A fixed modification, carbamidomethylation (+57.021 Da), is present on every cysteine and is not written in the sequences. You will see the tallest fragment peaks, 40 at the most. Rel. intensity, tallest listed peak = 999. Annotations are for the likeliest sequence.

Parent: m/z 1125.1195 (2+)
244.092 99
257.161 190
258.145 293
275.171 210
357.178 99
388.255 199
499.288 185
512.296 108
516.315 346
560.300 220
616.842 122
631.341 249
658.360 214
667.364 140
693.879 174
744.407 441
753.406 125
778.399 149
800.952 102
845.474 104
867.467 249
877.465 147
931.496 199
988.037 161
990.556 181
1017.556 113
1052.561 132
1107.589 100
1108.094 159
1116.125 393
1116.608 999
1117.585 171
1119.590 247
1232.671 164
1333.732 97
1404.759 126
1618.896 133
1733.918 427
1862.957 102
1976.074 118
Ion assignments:
DQ internal: 244.092
y2-H2O: 257.161
y2-NH3: 258.145
y2: 275.171
IDQ internal: 357.178
y3: 388.255
y4-NH3: 499.288
b4: 512.296
y4: 516.315
b9²⁺: 560.300
b10²⁺: 616.842
y5: 631.341
b11-H2O²⁺: 658.360
b11²⁺: 667.364
b12-H2O²⁺: 693.879
b13-H2O²⁺: 744.407
b13²⁺: 753.406
b6: 778.399
y14²⁺: 800.952
y7: 845.474
b15²⁺: 867.467
b7: 877.465
b16²⁺: 931.496
b17²⁺: 988.037
b8: 990.556
y9: 1017.556
y18-NH3²⁺: 1052.561
parent-H2O²⁺: 1116.125
parent-NH3²⁺: 1116.608
b9: 1119.590
b10: 1232.671
b11: 1333.732
b12: 1404.759
b14: 1618.896
b15: 1733.918
Hits:
- QRVQHEVIELTATIDQLQK [0.85]
- RQVQHEVIELTATIDQLQK [0.10]
The order of two neighbouring residues is in doubt.
Modified residues: none; Formula: C97H165N29O32; Monoisotopic mass: 2248.2175 Da; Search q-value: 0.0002; Measured neutral mass: 2248.224 Da

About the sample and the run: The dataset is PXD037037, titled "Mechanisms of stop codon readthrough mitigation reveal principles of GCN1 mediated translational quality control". Species listed for the study: Caenorhabditis elegans and Homo sapiens. Enzyme used for proteolysis: trypsin. MS/MS on Q Exactive HF, fragmentation by HCD.